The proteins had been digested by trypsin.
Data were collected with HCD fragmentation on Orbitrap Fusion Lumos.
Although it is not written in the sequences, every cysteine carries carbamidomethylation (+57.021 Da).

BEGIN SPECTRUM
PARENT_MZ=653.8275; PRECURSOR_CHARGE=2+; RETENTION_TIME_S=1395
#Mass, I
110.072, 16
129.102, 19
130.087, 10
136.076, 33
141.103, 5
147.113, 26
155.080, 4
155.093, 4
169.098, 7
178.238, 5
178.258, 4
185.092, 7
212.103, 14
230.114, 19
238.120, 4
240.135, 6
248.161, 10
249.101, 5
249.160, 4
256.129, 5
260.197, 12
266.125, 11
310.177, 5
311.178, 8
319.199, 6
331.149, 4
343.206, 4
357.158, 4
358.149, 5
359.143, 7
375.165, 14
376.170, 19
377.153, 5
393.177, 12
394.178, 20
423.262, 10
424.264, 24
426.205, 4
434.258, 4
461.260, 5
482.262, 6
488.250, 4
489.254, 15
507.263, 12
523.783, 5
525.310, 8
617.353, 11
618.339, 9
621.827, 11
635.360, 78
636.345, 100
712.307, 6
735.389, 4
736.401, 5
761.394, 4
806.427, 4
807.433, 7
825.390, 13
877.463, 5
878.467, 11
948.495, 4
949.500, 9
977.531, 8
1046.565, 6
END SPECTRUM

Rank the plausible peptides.
  HQM[+15.9949]LEGIYATK | high

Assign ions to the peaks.
y(1) = 147.113, y(2) = 248.161, y(3) = 319.199, y(4) = 482.262, b(2) = 266.125, b(6) = 712.307, b(7) = 825.390, y(1)-H2O = 129.102, y(1)-NH3 = 130.087, y(8)-NH3 = 877.463, y(9)-CH4SO = 977.531, b(2)-NH3 = 249.101, b(7)-CH4SO = 761.394, parent-CH4SO++ = 621.827, imm(H) = 110.072, imm(Y) = 136.076

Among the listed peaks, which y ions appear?
y1, y2, y3 and y4.

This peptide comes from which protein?
Uncharacterized protein (Moth_0366, Q2RLI9), residues 221 to 231.

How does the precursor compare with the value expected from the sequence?
Calculated m/z: 653.8266; error: +1.3 ppm.